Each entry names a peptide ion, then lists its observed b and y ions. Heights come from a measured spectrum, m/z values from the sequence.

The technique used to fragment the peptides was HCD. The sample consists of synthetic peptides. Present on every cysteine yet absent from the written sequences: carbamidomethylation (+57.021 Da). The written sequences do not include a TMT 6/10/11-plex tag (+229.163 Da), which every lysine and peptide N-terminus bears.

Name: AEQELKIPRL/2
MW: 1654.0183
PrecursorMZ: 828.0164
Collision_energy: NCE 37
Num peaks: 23
301.207 100 b_1
385.256 82 y_3
428.303 7 y_5 2+
430.250 83 b_2
484.845 11 y_6 2+
498.340 34 y_4
549.366 6 y_7 2+
558.308 39 b_3
579.350 79 b_6 2+
613.395 32 y_8 2+
635.892 84 b_7 2+
677.916 16 y_9 2+
684.419 8 b_8 2+
687.351 63 b_4
762.469 57 b_9 2+
800.435 24 b_5
855.598 29 y_5
968.682 50 y_6
1097.724 30 y_7
1157.693 37 b_6
1225.783 40 y_8
1270.777 23 b_7
1354.826 31 y_9

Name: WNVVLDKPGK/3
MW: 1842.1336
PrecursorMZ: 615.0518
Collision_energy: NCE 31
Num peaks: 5
444.308 100 y_4 2+
530.350 15 y_3
657.403 23 b_7 2+
714.453 8 y_9 2+
956.540 31 b_6

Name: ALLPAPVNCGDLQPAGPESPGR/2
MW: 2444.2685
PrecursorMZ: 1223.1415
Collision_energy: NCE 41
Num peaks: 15
175.119 5 y_1
301.207 89 b_1
329.193 10 y_3
414.291 100 b_2
416.225 16 y_4
527.375 39 b_3
624.428 3 b_4
642.321 4 y_6
695.465 6 b_5
699.342 6 y_7
770.379 2 y_8
867.432 15 y_9
995.490 2 y_10
1108.575 14 y_11
1280.623 1 y_13

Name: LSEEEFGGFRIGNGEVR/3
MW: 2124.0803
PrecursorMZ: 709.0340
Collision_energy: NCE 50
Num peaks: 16
175.119 100 y_1
274.187 72 y_2
343.254 38 b_1
403.230 2 y_3
430.286 25 b_2
460.251 6 y_4
559.329 46 b_3
574.294 4 y_5
631.316 23 y_6
654.844 1 y_12 2+
688.371 43 b_4
744.400 16 y_7
817.414 31 b_5
964.482 4 b_6
1021.504 5 b_7
1078.525 5 b_8

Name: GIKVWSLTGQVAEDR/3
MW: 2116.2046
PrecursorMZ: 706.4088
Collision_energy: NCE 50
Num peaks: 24
175.119 100 y_1
287.192 49 b_1
290.146 33 y_2
379.270 23 b_3 2+
400.276 30 b_2
419.188 4 y_3
428.805 17 b_4 2+
490.226 9 y_4
521.844 15 b_5 2+
565.360 25 b_6 2+
589.294 7 y_5
621.902 4 b_7 2+
700.937 2 b_9 2+
717.353 2 y_6
757.534 11 b_3
774.374 9 y_7
856.602 6 b_4
875.422 7 y_8
988.506 3 y_9
1042.681 2 b_5
1075.538 6 y_10
1129.713 2 b_6
1261.617 4 y_11
1360.686 1 y_12

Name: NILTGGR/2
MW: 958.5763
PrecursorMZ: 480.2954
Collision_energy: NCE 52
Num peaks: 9
175.119 37 y_1
232.140 6 y_2
289.162 9 y_3
344.213 100 b_1
390.210 10 y_4
457.297 41 b_2
503.294 7 y_5
570.381 7 b_3
616.378 2 y_6

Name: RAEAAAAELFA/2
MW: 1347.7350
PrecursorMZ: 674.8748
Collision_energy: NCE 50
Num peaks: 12
237.123 32 y_2
364.716 88 b_5 2+
400.235 100 b_6 2+
435.753 34 b_7 2+
457.308 6 b_2
500.275 11 b_8 2+
586.351 27 b_3
657.388 18 b_4
728.425 46 b_5
799.462 46 b_6
870.500 18 b_7
999.542 17 b_8

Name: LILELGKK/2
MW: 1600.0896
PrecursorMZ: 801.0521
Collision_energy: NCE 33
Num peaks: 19
343.254 100 b_1
376.276 36 y_1
452.323 22 y_4 2+
456.338 85 b_2
516.845 10 y_5 2+
569.422 45 b_3
573.387 13 y_6 2+
613.418 16 b_7 2+
629.929 21 y_7 2+
698.465 68 b_4
733.534 11 y_2
790.555 64 y_3
811.549 29 b_5
868.570 5 b_6
903.639 48 y_4
1032.682 37 y_5
1145.766 47 y_6
1225.828 7 b_7
1258.850 31 y_7

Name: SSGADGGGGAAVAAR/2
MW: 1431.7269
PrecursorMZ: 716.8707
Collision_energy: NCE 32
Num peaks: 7
175.119 25 y_1
317.202 25 b_1
647.320 88 b_5
786.422 100 y_10
1017.480 25 b_11
1116.548 38 b_12
1258.623 12 b_14